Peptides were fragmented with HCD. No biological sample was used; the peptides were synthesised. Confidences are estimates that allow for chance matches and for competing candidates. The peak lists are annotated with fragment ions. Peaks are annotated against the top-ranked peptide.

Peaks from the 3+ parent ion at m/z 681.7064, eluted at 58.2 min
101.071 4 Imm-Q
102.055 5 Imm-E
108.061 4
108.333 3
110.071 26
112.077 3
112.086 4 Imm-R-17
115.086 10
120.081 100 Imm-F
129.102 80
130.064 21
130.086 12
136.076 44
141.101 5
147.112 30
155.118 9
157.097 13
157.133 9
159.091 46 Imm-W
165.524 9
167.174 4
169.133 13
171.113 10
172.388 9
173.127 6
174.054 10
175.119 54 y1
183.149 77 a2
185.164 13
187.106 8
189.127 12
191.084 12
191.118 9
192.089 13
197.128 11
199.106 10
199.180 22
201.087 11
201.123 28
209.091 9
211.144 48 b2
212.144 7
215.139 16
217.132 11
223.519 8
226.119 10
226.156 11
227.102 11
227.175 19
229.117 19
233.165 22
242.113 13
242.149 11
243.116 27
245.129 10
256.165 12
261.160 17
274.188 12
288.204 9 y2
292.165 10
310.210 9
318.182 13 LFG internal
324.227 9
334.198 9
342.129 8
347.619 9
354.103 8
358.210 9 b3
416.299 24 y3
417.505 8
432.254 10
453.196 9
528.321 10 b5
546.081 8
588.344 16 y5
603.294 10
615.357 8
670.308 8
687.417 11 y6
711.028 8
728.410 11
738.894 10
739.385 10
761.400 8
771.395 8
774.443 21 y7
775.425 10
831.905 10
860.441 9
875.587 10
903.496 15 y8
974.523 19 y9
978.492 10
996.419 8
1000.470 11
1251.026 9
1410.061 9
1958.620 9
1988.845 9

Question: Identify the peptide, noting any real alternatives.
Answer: PLFGLLQNWAESVGDKLR (secure)

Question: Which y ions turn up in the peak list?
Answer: y1, y2, y3, y5, y6, y7, y8 and y9.

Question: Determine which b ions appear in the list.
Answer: b2, b3 and b5.

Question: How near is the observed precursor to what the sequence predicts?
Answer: Error +1.2 ppm vs. calculated m/z 681.7056.

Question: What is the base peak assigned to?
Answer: m/z 120.081: Imm-F, the immonium ion of phenylalanine.